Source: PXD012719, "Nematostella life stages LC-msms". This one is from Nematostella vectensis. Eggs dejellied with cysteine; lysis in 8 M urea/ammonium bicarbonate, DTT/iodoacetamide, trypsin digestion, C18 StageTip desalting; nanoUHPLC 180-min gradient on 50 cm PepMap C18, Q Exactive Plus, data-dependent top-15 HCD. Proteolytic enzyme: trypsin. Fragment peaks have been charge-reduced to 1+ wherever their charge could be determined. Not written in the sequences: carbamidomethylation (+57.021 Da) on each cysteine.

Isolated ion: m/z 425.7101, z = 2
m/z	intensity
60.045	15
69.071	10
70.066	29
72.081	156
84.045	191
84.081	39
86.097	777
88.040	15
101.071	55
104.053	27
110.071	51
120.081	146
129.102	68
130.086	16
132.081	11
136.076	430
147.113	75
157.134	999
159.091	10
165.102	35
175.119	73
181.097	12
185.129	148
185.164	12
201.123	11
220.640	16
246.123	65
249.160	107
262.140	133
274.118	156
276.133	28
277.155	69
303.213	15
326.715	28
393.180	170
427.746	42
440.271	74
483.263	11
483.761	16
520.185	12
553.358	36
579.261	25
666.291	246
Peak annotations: y1+ +K = 147.113, y2+ +D = 262.140, y3+ +M = 393.180, y4+ +W = 579.261, y5+ +S = 666.291, b2+ +AI = 185.129, y1-H2O+ = 129.102, y1-NH3+ = 130.086, a2+ = 157.134, IS internal = 201.123, SW-CO internal = 246.123, SW internal = 274.118, SWMD internal = 520.185, imm(S) = 60.045, imm(K-NH3) = 84.081, imm(L/I) = 86.097, imm(D) = 88.040, imm(M) = 104.053, imm(W) = 159.091
Top candidate: AISWMDK
Match confidence: 98%
Other possibilities: n/a
Formula: C38H59N9O11S | Monoisotopic mass: 849.4055 Da | Matched intensity: 65% | Taxon: Nematostella vectensis | Measured neutral mass: 849.406 Da